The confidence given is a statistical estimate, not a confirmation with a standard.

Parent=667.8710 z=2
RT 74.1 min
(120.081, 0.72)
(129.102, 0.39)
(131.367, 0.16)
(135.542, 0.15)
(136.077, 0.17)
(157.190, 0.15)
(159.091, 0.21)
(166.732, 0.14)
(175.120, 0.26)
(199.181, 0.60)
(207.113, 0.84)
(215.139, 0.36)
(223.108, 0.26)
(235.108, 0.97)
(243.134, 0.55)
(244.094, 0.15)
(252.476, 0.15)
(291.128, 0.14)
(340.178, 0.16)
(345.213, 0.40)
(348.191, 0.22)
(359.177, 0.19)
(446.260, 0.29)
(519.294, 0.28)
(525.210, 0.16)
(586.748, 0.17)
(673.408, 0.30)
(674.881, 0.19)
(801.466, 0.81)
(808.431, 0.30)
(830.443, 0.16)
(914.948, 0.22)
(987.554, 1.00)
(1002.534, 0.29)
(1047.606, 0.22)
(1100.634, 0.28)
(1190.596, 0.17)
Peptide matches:
1. SFIWELITPTK (0.99)
PTMs: none | Molecular formula: C65H99N13O17 | Monoisotopic mass: 1333.7282 Da | Bonds covered: 5 of 10 | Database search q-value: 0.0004 | Source protein: Chromodomain-helicase-DNA-binding protein 6 (CHD6, Q8TD26) | Precursor neutral mass: 1333.727 Da
Peak identities:
* 987.554 = y8
* 235.108 = b2
* 207.113 = a2
* 801.466 = y7
* 120.081 = Imm-F
* 243.134 = internal EL
* 345.213 = y3
* 129.102 = y1-H2O
* 215.139 = internal IT
* 446.260 = y4
* 1100.634 = y9
* 348.191 = b3
* 159.091 = Imm-W

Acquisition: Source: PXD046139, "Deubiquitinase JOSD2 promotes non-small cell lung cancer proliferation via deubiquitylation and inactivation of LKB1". The material is from Homo sapiens. The enzyme used for digestion was trypsin. Instrument and fragmentation method: Q Exactive Plus, HCD.